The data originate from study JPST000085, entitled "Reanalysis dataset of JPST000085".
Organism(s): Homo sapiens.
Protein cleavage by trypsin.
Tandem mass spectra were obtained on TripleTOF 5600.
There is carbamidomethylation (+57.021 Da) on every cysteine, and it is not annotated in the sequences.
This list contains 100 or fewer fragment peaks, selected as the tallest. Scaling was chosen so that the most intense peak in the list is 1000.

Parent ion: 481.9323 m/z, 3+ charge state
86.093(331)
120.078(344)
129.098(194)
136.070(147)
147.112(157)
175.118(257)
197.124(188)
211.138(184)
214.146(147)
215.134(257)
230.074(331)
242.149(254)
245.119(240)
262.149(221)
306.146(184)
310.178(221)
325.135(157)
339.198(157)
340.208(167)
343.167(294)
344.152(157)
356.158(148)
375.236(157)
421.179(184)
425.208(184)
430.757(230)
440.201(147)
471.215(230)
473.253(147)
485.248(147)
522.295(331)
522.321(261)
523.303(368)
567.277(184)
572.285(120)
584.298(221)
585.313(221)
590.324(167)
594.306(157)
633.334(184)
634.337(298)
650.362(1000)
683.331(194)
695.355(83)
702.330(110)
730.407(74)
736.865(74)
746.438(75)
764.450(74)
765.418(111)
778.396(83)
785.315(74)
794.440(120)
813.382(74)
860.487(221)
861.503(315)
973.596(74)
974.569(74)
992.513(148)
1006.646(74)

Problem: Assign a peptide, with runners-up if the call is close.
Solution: {"DNLQLPLQFLSR": "99%"}

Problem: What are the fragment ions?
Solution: 120.078 imm. F | 175.118 y1 | 230.074 b2 | 245.119 y2-NH3 | 262.149 y2 | 339.198 internal QLP | 343.167 b3 | 375.236 y3 | 430.757 y7++ | 471.215 b4 | 522.295 y4 | 567.277 b5-NH3 | 584.298 b5 | 633.334 y5-NH3 | 650.362 y5 | 794.440 b7 | 860.487 y7 | 973.596 y8

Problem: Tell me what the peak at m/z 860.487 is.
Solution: m/z 860.487 corresponds to y7, i.e. the last 7 residues (PLQFLSR), charge 1+.

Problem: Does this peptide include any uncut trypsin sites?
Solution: No site was missed.